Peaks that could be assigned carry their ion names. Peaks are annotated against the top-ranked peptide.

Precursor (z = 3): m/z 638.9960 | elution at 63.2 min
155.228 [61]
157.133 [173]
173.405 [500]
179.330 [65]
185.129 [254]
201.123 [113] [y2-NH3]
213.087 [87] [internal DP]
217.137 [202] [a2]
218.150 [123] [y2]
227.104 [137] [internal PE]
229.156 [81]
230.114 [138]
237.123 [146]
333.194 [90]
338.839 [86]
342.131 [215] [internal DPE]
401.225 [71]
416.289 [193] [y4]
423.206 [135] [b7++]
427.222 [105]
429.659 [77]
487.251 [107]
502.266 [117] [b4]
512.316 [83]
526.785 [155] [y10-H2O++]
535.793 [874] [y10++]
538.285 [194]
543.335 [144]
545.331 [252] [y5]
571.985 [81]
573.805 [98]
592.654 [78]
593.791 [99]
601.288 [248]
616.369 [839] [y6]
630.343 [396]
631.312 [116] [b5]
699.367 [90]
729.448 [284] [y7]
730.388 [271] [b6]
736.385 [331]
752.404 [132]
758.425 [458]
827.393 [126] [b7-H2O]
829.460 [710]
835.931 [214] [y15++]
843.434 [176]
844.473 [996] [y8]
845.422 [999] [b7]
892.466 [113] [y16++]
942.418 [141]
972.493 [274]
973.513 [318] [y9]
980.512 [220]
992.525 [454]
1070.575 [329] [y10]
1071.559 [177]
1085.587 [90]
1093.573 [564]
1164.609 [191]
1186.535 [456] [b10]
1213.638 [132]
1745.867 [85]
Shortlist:
1. MLKEEVDPEDIAEVVAK, probability 0.99
Calculated monoisotopic mass: 1913.9656 Da
Mass error: +0.3 ppm
Intensity explained: 50%
Protein match: Chaperone protein ClpB (clpB, A0A0D8FVV8)
Position in protein: 517-533
Observed mass: 1913.966 Da
Stretches of unproven order: K3-E4, A16-K17
Likely also present: LATYATNPLWK, 2+, precursor 639.35. Ions: 185.129: b2 | 333.194: y2 | 758.425: y6 | 829.460: y7 | 992.525: y8 | 1093.573: y9 | 1164.609: y10

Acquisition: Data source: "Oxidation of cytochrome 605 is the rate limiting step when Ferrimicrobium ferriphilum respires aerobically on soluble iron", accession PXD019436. The biological source of the sample is Ferrimicrobium acidiphilum DSM 19497. Sample conditions: strain: DSM 19497; material: cells. Enzymatic digestion was performed using trypsin. Tandem mass spectra were obtained on Orbitrap Fusion by means of HCD fragmentation.